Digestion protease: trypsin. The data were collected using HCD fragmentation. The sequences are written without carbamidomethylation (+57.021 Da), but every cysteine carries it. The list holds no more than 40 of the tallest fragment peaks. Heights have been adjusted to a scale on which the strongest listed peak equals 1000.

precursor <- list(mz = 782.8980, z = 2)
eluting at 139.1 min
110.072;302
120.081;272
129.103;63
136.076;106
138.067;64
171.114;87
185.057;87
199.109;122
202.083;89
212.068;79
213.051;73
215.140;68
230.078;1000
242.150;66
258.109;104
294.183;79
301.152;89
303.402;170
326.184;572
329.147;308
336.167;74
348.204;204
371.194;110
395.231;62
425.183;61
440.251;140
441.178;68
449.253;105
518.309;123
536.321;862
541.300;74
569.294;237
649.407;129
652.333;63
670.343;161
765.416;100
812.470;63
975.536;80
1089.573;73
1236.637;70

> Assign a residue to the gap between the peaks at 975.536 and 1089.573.
Difference 114.037, in line with asparagine (N) (residue mass 114.043).

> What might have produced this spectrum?
DNVFNYYIPLHGL
Certainty: 0.99

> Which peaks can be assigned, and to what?
b2 230.078, y5 536.321, y3 326.184, b3 329.147, immonium H 110.072, immonium F 120.081, int PLH 348.204, y6 649.407, immonium Y 136.076, a3 301.152, a2 202.083, y2-H2O 171.114, y8 975.536, b2-H2O 212.068, y9 1089.573, b2-NH3 213.051, y10 1236.637, int NYY 441.178, y7 812.470, int FNY 425.183

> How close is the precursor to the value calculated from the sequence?
The calculated value is m/z 782.8934, and the resulting error is +5.9 ppm.

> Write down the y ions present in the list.
y3, y5, y6, y7, y8, y9 and y10.

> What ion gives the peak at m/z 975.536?
m/z 975.536 is assigned as y8, that is, the last 8 residues (YYIPLHGL), charge 1+.

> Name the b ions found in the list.
b2 and b3.